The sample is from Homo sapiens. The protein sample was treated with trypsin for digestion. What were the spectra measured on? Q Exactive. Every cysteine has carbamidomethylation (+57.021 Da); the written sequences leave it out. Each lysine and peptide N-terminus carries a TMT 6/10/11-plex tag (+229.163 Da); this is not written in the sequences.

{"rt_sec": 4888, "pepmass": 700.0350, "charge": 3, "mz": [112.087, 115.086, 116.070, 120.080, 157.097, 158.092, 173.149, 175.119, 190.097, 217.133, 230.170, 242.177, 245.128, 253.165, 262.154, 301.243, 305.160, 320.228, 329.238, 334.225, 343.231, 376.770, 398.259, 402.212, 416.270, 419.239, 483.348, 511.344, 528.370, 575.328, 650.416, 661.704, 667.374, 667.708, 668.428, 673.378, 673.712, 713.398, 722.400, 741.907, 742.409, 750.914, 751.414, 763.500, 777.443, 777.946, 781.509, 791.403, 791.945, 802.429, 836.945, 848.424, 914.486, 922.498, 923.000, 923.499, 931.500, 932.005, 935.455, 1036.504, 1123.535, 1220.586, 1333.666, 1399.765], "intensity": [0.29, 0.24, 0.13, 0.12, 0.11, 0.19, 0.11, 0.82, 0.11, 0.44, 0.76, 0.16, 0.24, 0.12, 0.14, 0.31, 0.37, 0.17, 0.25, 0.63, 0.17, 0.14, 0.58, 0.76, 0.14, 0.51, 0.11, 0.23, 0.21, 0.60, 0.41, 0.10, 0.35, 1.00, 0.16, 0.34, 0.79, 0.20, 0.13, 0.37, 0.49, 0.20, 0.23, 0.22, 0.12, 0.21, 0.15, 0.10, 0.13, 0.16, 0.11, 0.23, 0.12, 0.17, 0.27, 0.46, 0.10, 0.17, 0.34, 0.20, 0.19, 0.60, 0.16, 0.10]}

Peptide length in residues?
The peptide has 17 residues.

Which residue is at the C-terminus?
Arginine, i.e. R.

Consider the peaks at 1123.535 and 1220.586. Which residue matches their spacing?
It works out to 97.051, which fits proline (P) (residue mass 97.053).

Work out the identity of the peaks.
y1 175.12, y3 419.24, y5 575.33, y7 791.40, y8 848.42, y9 935.46, y10 1036.50, y11 1123.54, y12 1220.59, y13 1333.67, b1 329.24, y1-NH3 158.09, y2-NH3 305.16, y3-NH3 402.21, b2-H3PO4 398.26, b3-H3PO4 511.34, b4-H3PO4^2+ 334.23, b12-H3PO4^2+ 713.40, b13-H3PO4^2+ 741.91, a1 301.24, parent-H3PO4^3+ 667.37, internal-GV 157.10, internal-PF-CO 217.13, internal-PF 245.13, immonium R-NH3 112.09, immonium F 120.08, intact tag 230.17, b13-H3PO4^2+ M+1 742.41

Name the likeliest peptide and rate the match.
VS[+79.9663]IRLPSTSGSEGVPFR
Confidence: 0.90
Alternatives: VSIRLPS[+79.9663]TSGSEGVPFR - 0.10
The fragments leave the site open.

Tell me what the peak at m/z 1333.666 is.
m/z 1333.666 represents y13, namely the last 13 residues (LPSTSGSEGVPFR), charge 1+.

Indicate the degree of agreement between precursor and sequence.
Since the calculated m/z is 700.0347, the error works out to +0.4 ppm.